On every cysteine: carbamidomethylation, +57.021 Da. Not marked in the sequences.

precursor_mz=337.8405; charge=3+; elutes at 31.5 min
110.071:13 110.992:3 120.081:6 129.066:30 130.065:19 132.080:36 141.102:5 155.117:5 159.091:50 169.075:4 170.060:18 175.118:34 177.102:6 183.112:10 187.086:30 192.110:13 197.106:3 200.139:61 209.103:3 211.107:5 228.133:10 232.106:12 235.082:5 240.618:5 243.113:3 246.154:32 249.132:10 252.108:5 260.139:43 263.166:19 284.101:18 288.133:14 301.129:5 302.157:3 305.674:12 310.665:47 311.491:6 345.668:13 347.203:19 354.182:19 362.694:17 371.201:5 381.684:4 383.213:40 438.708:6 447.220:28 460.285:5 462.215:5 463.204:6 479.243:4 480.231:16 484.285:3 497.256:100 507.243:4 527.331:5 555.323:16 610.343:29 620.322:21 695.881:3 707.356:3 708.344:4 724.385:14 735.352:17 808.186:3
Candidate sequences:
  TWNINHAR - 0.99
Mods: none | Calculated mass: 1010.5046 Da | Precursor error: -4.9 ppm | Bond coverage: 6 of 7 | Stretches of unproven order: T1-W2
Explained peaks:
175.118 → y(1) +R
246.154 → y(2) +A
383.213 → y(3) +H
192.110 → y(3)(2+)
497.256 → y(4) +N
249.132 → y(4)(2+)
610.343 → y(5) +I
305.674 → y(5)(2+)
724.385 → y(6) +N
362.694 → y(6)(2+)
288.133 → b(2) +TW
479.243 → y(4)-H2O
480.231 → y(4)-NH3
240.618 → y(4)-NH3(2+)
707.356 → y(6)-NH3
354.182 → y(6)-NH3(2+)
447.220 → y(7)-NH3(2+)
260.139 → a(2)
200.139 → internal-NI-CO
209.103 → internal-HA
228.133 → internal-NI
252.108 → internal-NH
301.129 → internal-WN
110.071 → imm. H
159.091 → imm. W

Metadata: Origin (species): Homo sapiens. Fragmentation used: HCD.